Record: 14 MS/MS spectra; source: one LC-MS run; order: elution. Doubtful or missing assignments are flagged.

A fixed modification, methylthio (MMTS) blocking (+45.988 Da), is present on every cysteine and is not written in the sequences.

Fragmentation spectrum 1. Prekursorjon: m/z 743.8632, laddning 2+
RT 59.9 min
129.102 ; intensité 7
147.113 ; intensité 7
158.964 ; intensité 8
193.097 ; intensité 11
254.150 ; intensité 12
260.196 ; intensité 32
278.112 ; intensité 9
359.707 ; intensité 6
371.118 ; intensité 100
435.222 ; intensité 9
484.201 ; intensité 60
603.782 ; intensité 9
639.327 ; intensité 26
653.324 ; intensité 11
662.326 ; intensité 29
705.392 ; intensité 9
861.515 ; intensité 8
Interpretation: no peptide assigned

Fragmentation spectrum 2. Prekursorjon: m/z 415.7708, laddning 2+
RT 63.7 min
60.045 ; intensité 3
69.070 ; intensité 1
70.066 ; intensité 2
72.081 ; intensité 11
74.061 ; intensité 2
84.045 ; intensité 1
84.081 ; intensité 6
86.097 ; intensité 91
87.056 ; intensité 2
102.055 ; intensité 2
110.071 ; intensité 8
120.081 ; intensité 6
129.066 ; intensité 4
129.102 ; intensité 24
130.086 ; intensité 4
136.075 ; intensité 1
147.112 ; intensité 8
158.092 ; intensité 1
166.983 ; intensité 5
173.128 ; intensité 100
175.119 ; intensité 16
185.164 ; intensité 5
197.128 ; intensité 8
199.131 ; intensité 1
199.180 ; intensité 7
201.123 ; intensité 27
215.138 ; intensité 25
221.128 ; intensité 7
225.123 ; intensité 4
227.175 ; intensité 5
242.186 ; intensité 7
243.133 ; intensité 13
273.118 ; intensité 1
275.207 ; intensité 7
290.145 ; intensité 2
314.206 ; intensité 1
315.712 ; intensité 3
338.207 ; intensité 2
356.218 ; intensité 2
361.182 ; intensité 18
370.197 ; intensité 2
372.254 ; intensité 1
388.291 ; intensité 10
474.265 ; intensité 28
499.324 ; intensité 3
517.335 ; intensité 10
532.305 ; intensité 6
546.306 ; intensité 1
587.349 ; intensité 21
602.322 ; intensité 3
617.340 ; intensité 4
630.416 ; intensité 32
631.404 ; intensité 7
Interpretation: SLLELKK
Est. probability: 0.95
Lower-ranked matches: -
Explained intensity: 70%
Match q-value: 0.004
From protein: Glutamate--tRNA ligase, cytoplasmic (GUS1, P46655)
Marked peaks:
60.045,a1+
84.045,E-H2O immonium
84.081,K-NH3 immonium
86.097,L/I immonium
102.055,E immonium
129.102,y1-H2O+
130.086,y1-NH3+
147.112,y1+
173.128,a2+
199.180,internal LL-CO
201.123,b2+
215.138,internal LE-CO
225.123,internal LE-H2O
227.175,internal LL
242.186,internal LK
243.133,internal LE
275.207,y2+
314.206,b3+
315.712,y5++
338.207,internal LLE-H2O
356.218,internal LLE
372.254,y6++
388.291,y3+
499.324,y4-H2O+
517.335,y4+
630.416,y5+

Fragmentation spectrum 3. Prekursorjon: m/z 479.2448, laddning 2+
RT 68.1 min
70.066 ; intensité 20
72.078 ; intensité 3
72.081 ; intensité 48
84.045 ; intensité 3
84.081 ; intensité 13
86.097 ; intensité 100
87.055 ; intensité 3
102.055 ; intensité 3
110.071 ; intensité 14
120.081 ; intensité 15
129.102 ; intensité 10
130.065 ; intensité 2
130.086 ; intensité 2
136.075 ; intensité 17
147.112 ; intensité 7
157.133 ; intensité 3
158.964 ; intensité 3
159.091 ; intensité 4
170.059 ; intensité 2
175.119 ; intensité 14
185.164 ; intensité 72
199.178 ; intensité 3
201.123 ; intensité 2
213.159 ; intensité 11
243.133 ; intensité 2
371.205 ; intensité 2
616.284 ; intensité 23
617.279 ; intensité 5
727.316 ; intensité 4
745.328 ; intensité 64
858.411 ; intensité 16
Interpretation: not identified

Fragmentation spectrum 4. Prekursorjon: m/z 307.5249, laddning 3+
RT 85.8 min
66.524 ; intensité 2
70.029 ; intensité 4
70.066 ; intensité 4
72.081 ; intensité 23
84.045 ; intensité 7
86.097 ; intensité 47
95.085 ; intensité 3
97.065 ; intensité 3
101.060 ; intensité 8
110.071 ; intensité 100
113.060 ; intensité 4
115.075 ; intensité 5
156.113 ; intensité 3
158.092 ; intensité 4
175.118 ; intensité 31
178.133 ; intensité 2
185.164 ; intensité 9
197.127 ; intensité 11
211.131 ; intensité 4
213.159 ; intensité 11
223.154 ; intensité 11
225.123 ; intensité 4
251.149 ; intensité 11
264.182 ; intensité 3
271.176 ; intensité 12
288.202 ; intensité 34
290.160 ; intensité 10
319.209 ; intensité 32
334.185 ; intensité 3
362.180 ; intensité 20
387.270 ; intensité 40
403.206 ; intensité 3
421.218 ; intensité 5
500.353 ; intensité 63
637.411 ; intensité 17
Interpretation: no reliable match

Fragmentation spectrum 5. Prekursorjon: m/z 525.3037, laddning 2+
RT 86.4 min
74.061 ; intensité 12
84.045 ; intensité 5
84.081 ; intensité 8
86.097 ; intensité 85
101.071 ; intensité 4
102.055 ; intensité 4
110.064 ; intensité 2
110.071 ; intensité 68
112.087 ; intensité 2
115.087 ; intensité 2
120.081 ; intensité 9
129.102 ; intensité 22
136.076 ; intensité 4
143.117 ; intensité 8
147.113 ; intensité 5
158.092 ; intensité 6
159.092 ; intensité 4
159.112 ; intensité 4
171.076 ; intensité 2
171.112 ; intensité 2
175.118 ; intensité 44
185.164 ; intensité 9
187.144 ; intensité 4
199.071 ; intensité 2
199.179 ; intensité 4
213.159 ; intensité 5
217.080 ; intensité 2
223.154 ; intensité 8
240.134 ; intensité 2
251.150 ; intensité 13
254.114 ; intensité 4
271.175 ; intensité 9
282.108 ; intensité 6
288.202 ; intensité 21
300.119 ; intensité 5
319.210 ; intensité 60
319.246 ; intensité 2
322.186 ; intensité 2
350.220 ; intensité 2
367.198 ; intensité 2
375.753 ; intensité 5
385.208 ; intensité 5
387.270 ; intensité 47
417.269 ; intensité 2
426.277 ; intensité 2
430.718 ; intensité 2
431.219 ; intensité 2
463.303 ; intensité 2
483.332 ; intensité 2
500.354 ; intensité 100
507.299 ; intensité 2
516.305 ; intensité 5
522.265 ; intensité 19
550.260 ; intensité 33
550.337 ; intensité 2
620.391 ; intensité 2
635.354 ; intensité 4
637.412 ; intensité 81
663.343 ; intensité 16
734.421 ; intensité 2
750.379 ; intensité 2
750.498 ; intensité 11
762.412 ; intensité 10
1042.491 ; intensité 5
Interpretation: unidentified

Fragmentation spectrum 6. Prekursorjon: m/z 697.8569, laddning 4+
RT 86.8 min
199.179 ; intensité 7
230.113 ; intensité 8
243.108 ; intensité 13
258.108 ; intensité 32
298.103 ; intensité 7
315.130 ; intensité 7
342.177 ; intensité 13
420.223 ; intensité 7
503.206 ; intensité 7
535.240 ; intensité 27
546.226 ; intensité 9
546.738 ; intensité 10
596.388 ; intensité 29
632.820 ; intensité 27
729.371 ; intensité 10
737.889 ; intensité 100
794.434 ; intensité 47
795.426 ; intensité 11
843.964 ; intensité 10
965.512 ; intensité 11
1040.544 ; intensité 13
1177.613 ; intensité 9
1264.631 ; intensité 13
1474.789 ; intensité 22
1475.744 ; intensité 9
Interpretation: unknown

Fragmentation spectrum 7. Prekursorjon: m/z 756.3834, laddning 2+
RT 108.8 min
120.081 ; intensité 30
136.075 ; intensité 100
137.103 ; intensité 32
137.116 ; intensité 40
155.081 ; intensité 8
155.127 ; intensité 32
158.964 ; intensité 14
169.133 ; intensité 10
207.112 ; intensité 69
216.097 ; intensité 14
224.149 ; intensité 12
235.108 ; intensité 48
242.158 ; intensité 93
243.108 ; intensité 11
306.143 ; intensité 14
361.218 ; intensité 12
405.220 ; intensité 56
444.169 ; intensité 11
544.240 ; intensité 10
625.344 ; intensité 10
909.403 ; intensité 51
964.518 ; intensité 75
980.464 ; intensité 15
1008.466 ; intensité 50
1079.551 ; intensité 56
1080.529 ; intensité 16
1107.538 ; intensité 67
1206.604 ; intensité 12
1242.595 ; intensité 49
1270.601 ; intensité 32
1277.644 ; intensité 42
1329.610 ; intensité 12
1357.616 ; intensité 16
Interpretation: none found

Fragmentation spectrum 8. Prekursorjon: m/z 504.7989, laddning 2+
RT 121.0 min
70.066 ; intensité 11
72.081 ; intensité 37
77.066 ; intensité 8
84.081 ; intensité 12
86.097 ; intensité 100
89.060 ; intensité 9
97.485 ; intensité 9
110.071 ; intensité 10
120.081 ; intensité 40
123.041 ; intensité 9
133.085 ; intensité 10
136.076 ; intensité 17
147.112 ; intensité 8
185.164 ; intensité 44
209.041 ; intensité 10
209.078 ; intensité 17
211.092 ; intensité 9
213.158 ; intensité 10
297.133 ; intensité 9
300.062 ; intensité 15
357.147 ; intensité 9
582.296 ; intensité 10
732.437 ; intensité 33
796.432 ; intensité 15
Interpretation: not identified

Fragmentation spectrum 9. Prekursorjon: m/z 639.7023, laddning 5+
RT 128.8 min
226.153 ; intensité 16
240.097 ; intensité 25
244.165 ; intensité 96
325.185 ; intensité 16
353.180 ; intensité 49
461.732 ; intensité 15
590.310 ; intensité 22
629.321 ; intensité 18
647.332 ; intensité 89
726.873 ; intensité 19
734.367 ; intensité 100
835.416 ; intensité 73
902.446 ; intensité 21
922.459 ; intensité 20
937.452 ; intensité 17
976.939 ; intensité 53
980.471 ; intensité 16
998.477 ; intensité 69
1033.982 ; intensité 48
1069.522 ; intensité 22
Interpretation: AKDEVELHFPKPEDPACIMYTSGSTGTPK
Est. probability: 0.90
Lower-ranked matches: -
Explained intensity: 78%
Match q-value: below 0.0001
From protein: Long-chain-fatty-acid--CoA ligase 4 (FAA4, P47912)
Marked peaks:
226.153,y2-H2O+
244.165,y2+
461.732,b8++
590.310,y6+
629.321,y7-H2O+
647.332,y7+
734.367,y8+
835.416,y9+
902.446,b16++
922.459,b8+
976.939,b17++
980.471,y10-H2O+
998.477,y10+
1069.522,b9+

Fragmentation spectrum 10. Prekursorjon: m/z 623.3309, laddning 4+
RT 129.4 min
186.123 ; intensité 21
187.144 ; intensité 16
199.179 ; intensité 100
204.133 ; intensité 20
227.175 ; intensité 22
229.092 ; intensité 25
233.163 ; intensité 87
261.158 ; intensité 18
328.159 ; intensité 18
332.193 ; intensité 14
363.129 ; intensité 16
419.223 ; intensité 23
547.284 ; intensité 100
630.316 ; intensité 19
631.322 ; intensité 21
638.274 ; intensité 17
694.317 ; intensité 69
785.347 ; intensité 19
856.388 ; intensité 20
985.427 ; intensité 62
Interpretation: unassigned

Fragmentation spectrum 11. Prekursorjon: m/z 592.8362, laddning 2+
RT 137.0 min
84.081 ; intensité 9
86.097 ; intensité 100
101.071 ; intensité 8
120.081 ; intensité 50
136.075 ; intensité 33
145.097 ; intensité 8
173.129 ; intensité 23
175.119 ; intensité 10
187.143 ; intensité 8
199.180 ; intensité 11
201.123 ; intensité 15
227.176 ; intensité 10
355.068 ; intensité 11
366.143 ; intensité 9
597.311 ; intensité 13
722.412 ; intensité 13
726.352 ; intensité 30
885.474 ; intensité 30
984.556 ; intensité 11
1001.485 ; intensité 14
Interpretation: SLVYSSILFR
Est. probability: 0.80
Lower-ranked matches: something unlisted, probability 0.20
Marked peaks:
86.097,L/I immonium
120.081,F immonium
136.075,Y immonium
173.129,a2+
175.119,y1+
199.180,internal IL-CO
201.123,b2+
227.176,internal IL
722.412,y6+
885.474,y7+
984.556,y8+

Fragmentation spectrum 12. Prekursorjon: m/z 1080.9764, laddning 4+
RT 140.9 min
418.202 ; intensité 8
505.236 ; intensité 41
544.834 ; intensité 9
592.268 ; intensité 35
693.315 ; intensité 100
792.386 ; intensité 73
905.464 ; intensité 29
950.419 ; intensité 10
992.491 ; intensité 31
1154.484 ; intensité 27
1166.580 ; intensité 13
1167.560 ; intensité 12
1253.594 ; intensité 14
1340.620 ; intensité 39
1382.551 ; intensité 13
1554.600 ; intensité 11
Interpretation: unknown

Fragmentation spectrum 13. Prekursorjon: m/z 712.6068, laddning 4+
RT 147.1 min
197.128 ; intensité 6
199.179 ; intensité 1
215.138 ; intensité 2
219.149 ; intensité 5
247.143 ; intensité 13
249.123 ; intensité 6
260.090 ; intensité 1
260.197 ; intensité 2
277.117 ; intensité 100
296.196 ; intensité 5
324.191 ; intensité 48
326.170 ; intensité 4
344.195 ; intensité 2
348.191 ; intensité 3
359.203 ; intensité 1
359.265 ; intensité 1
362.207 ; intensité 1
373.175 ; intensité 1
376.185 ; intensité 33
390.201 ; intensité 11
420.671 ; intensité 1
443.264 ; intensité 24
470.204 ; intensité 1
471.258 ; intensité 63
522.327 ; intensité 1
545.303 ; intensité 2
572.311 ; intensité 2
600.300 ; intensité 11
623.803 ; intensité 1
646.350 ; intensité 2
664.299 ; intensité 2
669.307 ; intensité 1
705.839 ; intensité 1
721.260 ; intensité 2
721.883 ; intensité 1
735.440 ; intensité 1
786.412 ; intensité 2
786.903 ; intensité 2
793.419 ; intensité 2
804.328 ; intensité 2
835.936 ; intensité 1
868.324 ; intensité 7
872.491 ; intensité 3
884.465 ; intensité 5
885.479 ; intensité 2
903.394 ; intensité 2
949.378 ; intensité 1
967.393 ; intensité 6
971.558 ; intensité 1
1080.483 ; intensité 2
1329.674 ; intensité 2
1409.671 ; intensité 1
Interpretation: YM(ox)HSADFVLPVEIDDQVHNVYVIK
Est. probability: 0.90
Lower-ranked matches: -
Explained intensity: 11%
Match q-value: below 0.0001
From protein: Probable phosphatase PSR2 (PSR2, Q07949)
Marked peaks:
260.197,y2+
359.265,y3+
522.327,y4+
721.260,b6+
721.883,y12++
735.440,y6+
786.412,y13++
804.328,b7-CH4SO+
835.936,y14++
868.324,b7+
872.491,y7+
884.465,y15++
903.394,b8-CH4SO+
949.378,b8-H2O+
967.393,b8+
971.558,y8+
1080.483,b9+
1329.674,y11+

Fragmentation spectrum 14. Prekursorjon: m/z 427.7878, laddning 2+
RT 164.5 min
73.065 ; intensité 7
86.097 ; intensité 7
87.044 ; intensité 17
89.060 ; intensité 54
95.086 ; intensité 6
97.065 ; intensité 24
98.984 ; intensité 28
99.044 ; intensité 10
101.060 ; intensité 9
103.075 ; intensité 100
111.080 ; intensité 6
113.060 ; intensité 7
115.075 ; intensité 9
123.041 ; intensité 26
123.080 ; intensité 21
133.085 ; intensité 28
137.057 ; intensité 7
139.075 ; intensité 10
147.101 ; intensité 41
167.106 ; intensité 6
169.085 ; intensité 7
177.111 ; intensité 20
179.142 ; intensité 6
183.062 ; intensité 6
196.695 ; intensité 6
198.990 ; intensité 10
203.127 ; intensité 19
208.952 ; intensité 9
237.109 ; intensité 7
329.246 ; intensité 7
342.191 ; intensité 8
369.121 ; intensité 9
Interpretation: not identified

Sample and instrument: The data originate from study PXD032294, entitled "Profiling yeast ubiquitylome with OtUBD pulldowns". Organism(s): Saccharomyces cerevisiae. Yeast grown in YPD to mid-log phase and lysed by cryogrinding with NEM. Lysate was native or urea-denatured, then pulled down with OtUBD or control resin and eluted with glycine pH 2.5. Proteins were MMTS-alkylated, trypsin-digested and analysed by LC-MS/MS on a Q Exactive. Sample details: material: whole cell lysate, affinity pulldown eluate; medium: YPD; time: mid-exponential phase. Peptides were generated by digestion with trypsin. MS/MS acquired on Q Exactive.